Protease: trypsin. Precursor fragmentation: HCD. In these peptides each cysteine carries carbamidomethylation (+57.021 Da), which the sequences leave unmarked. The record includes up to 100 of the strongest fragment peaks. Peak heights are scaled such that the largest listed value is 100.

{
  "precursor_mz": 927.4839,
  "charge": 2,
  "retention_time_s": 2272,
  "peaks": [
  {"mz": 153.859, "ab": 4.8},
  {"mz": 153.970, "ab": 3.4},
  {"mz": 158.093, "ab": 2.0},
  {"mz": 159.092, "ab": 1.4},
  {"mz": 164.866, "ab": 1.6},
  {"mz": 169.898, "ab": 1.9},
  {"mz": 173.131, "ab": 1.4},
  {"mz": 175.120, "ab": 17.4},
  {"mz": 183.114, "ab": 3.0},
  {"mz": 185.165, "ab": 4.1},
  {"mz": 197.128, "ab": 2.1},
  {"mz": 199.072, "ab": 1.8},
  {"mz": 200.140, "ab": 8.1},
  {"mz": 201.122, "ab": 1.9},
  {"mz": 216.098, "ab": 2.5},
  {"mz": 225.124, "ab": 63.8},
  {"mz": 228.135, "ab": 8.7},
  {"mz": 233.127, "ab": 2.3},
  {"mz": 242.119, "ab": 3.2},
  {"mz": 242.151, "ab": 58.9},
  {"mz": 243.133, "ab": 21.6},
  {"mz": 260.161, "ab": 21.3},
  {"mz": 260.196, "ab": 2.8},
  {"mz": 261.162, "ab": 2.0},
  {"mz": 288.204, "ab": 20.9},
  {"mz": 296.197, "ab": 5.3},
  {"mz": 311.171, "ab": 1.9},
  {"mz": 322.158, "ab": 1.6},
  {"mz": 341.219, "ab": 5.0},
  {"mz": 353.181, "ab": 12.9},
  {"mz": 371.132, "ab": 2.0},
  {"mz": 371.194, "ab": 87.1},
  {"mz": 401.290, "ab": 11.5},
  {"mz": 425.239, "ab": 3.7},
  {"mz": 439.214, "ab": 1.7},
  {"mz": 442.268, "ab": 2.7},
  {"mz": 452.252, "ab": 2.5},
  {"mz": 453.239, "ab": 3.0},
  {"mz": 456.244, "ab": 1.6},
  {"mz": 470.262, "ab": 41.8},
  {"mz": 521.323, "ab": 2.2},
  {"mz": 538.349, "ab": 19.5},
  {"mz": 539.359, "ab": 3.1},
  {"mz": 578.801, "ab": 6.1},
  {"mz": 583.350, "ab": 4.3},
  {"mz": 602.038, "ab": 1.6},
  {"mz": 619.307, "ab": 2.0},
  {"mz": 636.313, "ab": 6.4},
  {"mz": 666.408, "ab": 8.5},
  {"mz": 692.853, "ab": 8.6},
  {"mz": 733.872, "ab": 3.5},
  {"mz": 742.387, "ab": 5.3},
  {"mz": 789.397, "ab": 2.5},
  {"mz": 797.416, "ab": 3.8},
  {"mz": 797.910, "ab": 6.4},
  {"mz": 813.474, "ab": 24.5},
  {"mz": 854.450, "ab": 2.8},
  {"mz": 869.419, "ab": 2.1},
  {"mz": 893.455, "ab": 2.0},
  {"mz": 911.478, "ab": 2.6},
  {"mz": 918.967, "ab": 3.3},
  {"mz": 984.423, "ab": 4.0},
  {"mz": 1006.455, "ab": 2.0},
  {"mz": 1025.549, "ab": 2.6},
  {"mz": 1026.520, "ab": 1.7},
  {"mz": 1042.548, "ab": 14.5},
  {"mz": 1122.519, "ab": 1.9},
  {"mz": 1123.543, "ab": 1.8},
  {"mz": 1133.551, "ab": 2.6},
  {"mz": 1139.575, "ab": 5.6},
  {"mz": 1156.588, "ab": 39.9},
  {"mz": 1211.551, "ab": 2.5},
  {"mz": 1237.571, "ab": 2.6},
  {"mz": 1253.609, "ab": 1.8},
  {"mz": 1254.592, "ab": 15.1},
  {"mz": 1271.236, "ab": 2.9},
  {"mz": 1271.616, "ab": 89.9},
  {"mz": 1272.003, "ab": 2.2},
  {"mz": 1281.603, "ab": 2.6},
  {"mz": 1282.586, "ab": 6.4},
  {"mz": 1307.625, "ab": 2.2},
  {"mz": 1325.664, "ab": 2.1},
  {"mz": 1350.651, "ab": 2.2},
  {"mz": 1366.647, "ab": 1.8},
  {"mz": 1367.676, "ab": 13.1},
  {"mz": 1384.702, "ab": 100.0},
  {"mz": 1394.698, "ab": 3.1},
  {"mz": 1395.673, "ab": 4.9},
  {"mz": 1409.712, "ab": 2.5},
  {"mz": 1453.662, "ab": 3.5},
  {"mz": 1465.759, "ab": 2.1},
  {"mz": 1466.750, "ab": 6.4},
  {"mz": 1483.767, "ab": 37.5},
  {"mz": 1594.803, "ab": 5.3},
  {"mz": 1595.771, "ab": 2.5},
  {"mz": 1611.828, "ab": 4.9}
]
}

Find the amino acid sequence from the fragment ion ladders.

The precursor appears at m/z 927.4839 with charge 2+; its neutral mass is 1852.953 Da.

We read the y series from the C-terminus, starting from water plus a proton (19.018):
y1 175.120: +156.102 = R
y2 288.204: +113.084 = L/I
y3 401.290: +113.086 = L/I
y4 538.349: +137.059 = H
y5 666.408: +128.059 = Q
y6 813.474: +147.066 = F
y8 1042.548: +229.074 = perhaps D + N (order unknown)
y9 1156.588: +114.040 = N
y10 1271.616: +115.028 = D
y11 1384.702: +113.086 = L/I
y12 1483.767: +99.065 = V
y13 1611.828: +128.061 = Q
Gap from the last y ion to MH+: 242.13 = perhaps E + L/I, or K + N (order unknown)

b ions: N-terminus first, starting mass one proton (1.007):
b2 243.133: +242.126 = perhaps E + L/I, or K + N (order unknown)
b3 371.194: +128.061 = Q
b4 470.262: +99.068 = V
b5 583.350: +113.088 = L/I
b 1453.662: +870.312 = an open gap
The gap from the last b ion to the whole peptide (MH+, less water) is 382.29, which corresponds to an open gap

Reading, N- to C-terminus: <242.126>QVLDN<229.074>FQHLLR (unresolved stretches are given as masses). L is written for L/I.

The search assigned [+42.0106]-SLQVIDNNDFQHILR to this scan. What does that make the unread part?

- [+42.0106]-SL: calculated 242.127, observed 242.126
- ND: calculated 229.070, observed 229.074
Calculated mass 1852.943 Da; observed 1852.953 Da.

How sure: 0.99
Labelled peaks: 158.093 (y(1)-NH3), 175.120 (y(1)), 200.140 (internal-QV-CO), 225.124 (b(2)-H2O), 228.135 (internal-QV), 242.151 (internal-LQ), 243.133 (b(2)), 288.204 (y(2)), 341.219 (internal-LQV), 353.181 (b(3)-H2O), 371.194 (b(3)), 401.290 (y(3)), 442.268 (a(4)), 452.252 (b(4)-H2O), 453.239 (b(4)-NH3), 456.244 (y(7)-NH3^2), 470.262 (b(4)), 521.323 (y(4)-NH3), 538.349 (y(4)), 578.801 (y(9)^2), 583.350 (b(5)), 636.313 (y(10)^2), 666.408 (y(5)), 692.853 (y(11)^2), 733.872 (y(12)-NH3^2), 742.387 (y(12)^2), 797.416 (y(13)-H2O^2), 797.910 (y(13)-NH3^2), 813.474 (y(6)), 854.450 (y(14)-NH3^2), 911.478 (y(7)-NH3), 918.967 (precursor-NH3^2), 1042.548 (y(8)), 1139.575 (y(9)-NH3), 1156.588 (y(9)), 1253.609 (y(10)-H2O), 1254.592 (y(10)-NH3), 1271.616 (y(10)), 1367.676 (y(11)-NH3), 1384.702 (y(11)), 1453.662 (b(12)), 1465.759 (y(12)-H2O), 1466.750 (y(12)-NH3), 1483.767 (y(12)), 1594.803 (y(13)-NH3), 1611.828 (y(13))